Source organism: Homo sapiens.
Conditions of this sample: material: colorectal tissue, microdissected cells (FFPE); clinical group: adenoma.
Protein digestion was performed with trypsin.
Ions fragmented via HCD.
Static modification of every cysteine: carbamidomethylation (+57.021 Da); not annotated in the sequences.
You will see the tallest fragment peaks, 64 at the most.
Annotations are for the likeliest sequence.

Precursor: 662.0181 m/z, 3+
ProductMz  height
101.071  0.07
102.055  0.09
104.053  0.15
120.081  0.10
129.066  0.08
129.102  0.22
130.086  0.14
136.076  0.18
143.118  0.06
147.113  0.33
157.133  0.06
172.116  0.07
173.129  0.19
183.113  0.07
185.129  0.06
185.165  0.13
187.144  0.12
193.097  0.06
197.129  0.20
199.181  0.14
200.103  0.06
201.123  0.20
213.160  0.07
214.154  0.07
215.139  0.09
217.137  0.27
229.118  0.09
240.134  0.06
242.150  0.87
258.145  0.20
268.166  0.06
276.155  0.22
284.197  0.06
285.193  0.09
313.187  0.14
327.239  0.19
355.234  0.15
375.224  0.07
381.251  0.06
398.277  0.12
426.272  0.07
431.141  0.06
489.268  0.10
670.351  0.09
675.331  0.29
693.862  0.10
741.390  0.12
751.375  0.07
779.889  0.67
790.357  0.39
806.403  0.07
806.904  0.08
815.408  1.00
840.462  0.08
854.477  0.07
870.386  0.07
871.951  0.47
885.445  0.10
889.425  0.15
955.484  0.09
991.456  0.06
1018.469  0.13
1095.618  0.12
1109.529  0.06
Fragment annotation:
y1+ +K 147.11
y2+ +E 276.16
y3+ +V 375.22
y4+ +N 489.27
y6+ +GE 675.33
y7+ +N(+0.98) 790.36
y8+ +V 889.43
y9+ +E 1018.47
y12++ +RLV 693.86
y13++ +D 751.38
y14++ +G 779.89
y15++ +A 815.41
y16++ +L 871.95
b2+ +AG 129.07
b3+ +L 242.15
b4+ +L 355.23
b5+ +A 426.27
b11+ 1095.62
y1-H2O+ 129.10
y1-NH3+ 130.09
y2-H2O+ 258.15
y15-H2O++ 806.40
a2+ 101.07
a3+ 214.15
a4+ 327.24
a5+ 398.28
internal LA-CO 157.13
internal LA 185.13
internal LV-CO 185.17
internal VE-CO 201.12
internal LV 213.16
internal VE 229.12
internal GLL 284.20
E immonium 102.06
y15-H2O++ isotope 806.90
Proposed peptide: AGLLAGDRLVEVN(+0.98)GENVEK (prob. 0.99)
Monoisotopic mass: 1983.0273 Da
Error: +2.6 ppm
Bonds covered: 14 of 18
Protein: Na(+)/H(+) exchange regulatory cofactor NHE-RF1 (NHERF1, O14745)
Position in protein: 51-69